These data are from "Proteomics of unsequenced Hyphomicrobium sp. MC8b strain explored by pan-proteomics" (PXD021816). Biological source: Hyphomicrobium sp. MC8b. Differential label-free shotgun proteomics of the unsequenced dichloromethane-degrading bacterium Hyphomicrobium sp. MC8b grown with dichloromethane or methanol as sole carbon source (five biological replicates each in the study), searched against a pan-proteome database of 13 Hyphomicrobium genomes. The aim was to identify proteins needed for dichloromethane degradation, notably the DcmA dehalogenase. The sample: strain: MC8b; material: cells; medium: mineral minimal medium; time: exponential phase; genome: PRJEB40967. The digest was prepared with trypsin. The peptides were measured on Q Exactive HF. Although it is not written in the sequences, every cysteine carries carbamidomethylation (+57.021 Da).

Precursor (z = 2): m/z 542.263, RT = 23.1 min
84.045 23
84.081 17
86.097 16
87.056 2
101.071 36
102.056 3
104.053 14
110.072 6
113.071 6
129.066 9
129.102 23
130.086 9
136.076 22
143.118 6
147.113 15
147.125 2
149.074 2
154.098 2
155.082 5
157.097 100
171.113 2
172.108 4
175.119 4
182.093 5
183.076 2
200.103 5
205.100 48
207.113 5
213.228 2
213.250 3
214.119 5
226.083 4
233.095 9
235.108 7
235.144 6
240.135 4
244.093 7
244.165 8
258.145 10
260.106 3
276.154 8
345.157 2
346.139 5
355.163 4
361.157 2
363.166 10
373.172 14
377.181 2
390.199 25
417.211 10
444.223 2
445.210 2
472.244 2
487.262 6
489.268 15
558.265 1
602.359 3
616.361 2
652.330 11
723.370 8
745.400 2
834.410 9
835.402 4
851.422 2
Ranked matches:
#1 TMQAYVNEK (confidence 99%)
Elemental formula: C46H74N12O16S; Calculated monoisotopic mass: 1082.5066 Da; Explained intensity: 57%; Bonds covered: 7 of 8; Protein match: ATP-binding cassette, subfamily B (SAMN04488557_0839, A0A1I7MZB7); Observed mass: 1082.511 Da
Fragment assignments:
84.045 23 immonium E-H2O
84.081 17 immonium K-NH3
86.097 16 unassigned
87.056 2 immonium N
101.071 36 immonium Q
102.056 3 immonium E
104.053 14 immonium M
110.072 6 unassigned
113.071 6 unassigned
129.066 9 unassigned
129.102 23 y1-H2O
130.086 9 y1-NH3
136.076 22 immonium Y
143.118 6 unassigned
147.113 15 y1
147.125 2 unassigned
149.074 2 unassigned
154.098 2 unassigned
155.082 5 unassigned
157.097 100 unassigned
171.113 2 unassigned
172.108 4 unassigned
175.119 4 unassigned
182.093 5 unassigned
183.076 2 unassigned
200.103 5 unassigned
205.100 48 a2
207.113 5 unassigned
213.228 2 unassigned
213.250 3 unassigned
214.119 5 unassigned
226.083 4 unassigned
233.095 9 b2
235.108 7 unassigned
235.144 6 unassigned
240.135 4 unassigned
244.093 7 unassigned
244.165 8 unassigned
258.145 10 y2-H2O
260.106 3 unassigned
276.154 8 y2
345.157 2 unassigned
346.139 5 unassigned
355.163 4 unassigned
361.157 2 b3
363.166 10 internal QAY
373.172 14 y3-NH3
377.181 2 internal YVN
390.199 25 y3
417.211 10 y7-H2O++
444.223 2 unassigned
445.210 2 unassigned
472.244 2 y4-NH3
487.262 6 unassigned
489.268 15 y4
558.265 1 unassigned
602.359 3 unassigned
616.361 2 unassigned
652.330 11 y5
723.370 8 y6
745.400 2 unassigned
834.410 9 y7-NH3
835.402 4 unassigned
851.422 2 y7